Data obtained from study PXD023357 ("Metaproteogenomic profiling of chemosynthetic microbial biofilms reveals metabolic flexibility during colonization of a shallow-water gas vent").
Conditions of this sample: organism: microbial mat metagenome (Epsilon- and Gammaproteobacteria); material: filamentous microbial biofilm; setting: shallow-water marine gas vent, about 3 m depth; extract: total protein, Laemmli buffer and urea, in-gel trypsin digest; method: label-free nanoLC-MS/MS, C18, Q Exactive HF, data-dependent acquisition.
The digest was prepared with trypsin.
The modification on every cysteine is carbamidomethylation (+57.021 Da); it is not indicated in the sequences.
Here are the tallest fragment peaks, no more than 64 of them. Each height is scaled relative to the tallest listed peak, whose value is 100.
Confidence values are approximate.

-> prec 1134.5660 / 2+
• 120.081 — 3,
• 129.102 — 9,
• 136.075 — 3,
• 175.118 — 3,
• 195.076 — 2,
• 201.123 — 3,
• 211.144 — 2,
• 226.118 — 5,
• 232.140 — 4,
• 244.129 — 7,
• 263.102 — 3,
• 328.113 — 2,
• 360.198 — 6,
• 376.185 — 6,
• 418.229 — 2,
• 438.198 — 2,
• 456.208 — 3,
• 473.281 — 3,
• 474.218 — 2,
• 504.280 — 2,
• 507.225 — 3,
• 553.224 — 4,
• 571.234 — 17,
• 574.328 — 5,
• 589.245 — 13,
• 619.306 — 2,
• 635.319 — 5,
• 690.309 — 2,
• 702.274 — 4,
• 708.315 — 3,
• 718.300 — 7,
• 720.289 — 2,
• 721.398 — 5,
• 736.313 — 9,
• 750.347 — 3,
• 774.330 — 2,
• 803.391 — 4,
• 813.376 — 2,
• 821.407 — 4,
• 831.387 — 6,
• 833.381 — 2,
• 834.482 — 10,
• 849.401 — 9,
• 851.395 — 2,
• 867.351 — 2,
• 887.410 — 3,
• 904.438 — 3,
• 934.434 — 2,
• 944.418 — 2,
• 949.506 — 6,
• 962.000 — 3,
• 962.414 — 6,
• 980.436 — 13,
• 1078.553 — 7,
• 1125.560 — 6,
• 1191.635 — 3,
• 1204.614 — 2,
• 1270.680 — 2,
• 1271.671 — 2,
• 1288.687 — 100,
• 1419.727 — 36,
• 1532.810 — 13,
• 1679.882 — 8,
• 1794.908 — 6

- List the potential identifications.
  ETDKDFLMPIEDIFTIQGR, 99%

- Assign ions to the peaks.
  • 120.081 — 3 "F immonium",
• 129.102 — 9 "unassigned",
• 136.075 — 3 "unassigned",
• 175.118 — 3 "y_1+",
• 195.076 — 2 "unassigned",
• 201.123 — 3 "unassigned",
• 211.144 — 2 "int(PI)",
• 226.118 — 5 "unassigned",
• 232.140 — 4 "y_2+",
• 244.129 — 7 "int(DK)",
• 263.102 — 3 "int(DF)",
• 328.113 — 2 "b_3-H2O+",
• 360.198 — 6 "y_3+",
• 376.185 — 6 "int(DFL)",
• 418.229 — 2 "unassigned",
• 438.198 — 2 "unassigned",
• 456.208 — 3 "b_4-H2O+",
• 473.281 — 3 "y_4+",
• 474.218 — 2 "b_4+",
• 504.280 — 2 "int(KDFL)",
• 507.225 — 3 "int(DFLM)",
• 553.224 — 4 "unassigned",
• 571.234 — 17 "b_5-H2O+",
• 574.328 — 5 "y_5+",
• 589.245 — 13 "b_5+",
• 619.306 — 2 "unassigned",
• 635.319 — 5 "unassigned",
• 690.309 — 2 "unassigned",
• 702.274 — 4 "unassigned",
• 708.315 — 3 "a_6+",
• 718.300 — 7 "b_6-H2O+",
• 720.289 — 2 "unassigned",
• 721.398 — 5 "y_6+",
• 736.313 — 9 "b_6+",
• 750.347 — 3 "unassigned",
• 774.330 — 2 "unassigned",
• 803.391 — 4 "unassigned",
• 813.376 — 2 "unassigned",
• 821.407 — 4 "a_7+",
• 831.387 — 6 "b_7-H2O+",
• 833.381 — 2 "unassigned",
• 834.482 — 10 "y_7+",
• 849.401 — 9 "b_7+",
• 851.395 — 2 "unassigned",
• 867.351 — 2 "unassigned",
• 887.410 — 3 "unassigned",
• 904.438 — 3 "unassigned",
• 934.434 — 2 "unassigned",
• 944.418 — 2 "unassigned",
• 949.506 — 6 "y_8+",
• 962.000 — 3 "y_16++",
• 962.414 — 6 "unassigned",
• 980.436 — 13 "b_8+",
• 1078.553 — 7 "y_9+",
• 1125.560 — 6 "precursor-H2O++",
• 1191.635 — 3 "y_10+",
• 1204.614 — 2 "unassigned",
• 1270.680 — 2 "y_11-H2O+",
• 1271.671 — 2 "y_11-NH3+",
• 1288.687 — 100 "y_11+",
• 1419.727 — 36 "y_12+",
• 1532.810 — 13 "y_13+",
• 1679.882 — 8 "y_14+",
• 1794.908 — 6 "y_15+"

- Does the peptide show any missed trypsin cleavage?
  Uncut after K4; total 1.

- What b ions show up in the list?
  b4, b5, b6, b7 and b8.